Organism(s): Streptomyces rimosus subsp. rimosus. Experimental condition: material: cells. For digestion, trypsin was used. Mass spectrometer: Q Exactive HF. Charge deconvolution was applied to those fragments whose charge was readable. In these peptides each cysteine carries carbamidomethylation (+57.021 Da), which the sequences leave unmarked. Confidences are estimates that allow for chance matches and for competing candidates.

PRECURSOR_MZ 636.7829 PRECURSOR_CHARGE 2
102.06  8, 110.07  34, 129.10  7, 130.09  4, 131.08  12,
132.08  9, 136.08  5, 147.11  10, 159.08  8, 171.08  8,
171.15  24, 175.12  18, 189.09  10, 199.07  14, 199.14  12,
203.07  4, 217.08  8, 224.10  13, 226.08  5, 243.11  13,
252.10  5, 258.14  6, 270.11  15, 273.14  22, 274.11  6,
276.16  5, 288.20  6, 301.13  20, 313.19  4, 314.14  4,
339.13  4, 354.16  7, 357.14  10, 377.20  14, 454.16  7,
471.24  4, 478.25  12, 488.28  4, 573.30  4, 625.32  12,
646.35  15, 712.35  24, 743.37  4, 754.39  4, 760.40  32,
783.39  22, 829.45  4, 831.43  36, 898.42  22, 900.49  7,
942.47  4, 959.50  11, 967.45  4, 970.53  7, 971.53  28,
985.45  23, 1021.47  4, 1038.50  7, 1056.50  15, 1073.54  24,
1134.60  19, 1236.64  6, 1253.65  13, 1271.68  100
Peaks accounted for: y1 (147.11); y2 (276.16); y3 (377.20); y4 (478.25); y5 (625.32); y6 (712.35); y7 (783.39); y8 (898.42); y9 (985.45); y10 (1056.50); b2 (217.08); y1-H2O (129.10); y1-NH3 (130.09); y2-H2O (258.14); y9-H2O (967.45); b2-H2O (199.07); b3-H2O (270.11); b4-H2O (357.14); a1 (102.06); a2 (189.09); int. ASD (274.11)
Sequence: ESASDASFTTEK
Confidence: very strong, 99%
Elemental formula: C52H81N13O24; Calculated monoisotopic mass: 1271.5517 Da; Precursor mass error: -0.4 ppm; Explained intensity: 30%; Species: Streptomyces rimosus; Precursor neutral mass: 1271.551 Da; Residues whose order the peaks leave open: E1-S2